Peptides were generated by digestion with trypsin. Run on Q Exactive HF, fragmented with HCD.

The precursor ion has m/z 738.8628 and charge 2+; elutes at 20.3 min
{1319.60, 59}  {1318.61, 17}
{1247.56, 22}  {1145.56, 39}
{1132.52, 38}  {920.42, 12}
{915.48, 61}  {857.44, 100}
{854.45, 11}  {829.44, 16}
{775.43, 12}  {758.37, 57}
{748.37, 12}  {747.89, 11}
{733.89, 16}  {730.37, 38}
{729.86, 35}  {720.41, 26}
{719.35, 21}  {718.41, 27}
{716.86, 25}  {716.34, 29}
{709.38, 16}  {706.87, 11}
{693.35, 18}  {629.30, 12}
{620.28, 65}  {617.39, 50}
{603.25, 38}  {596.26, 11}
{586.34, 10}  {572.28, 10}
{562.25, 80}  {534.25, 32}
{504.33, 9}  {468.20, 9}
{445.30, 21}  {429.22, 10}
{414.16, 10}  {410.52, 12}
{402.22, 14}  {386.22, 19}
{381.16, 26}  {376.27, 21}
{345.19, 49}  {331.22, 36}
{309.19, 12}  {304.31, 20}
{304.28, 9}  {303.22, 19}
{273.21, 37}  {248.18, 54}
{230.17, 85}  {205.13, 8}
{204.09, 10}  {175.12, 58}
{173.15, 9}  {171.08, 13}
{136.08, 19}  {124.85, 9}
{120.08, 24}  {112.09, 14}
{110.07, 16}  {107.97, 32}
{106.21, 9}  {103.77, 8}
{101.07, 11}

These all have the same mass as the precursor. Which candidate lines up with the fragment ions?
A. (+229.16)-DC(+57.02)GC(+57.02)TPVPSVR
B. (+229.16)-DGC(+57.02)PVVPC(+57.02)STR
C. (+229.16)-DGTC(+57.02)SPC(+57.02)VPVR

Answer: B

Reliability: 0.99
Fragment ions: y1 = 175.12; y5 = 620.28; y6 = 719.35; y8 = 915.48; y10 = 1132.52; b1 = 345.19; b2 = 402.22; b3 = 562.25; b5 = 758.37; b6 = 857.44; y5-NH3 = 603.25; a3 = 534.25; a6 = 829.44; parent-H2O 2+ = 729.86; immonium R-NH3 = 112.09; cleaved tag = 230.17; parent-H2O 2+ isotope = 730.37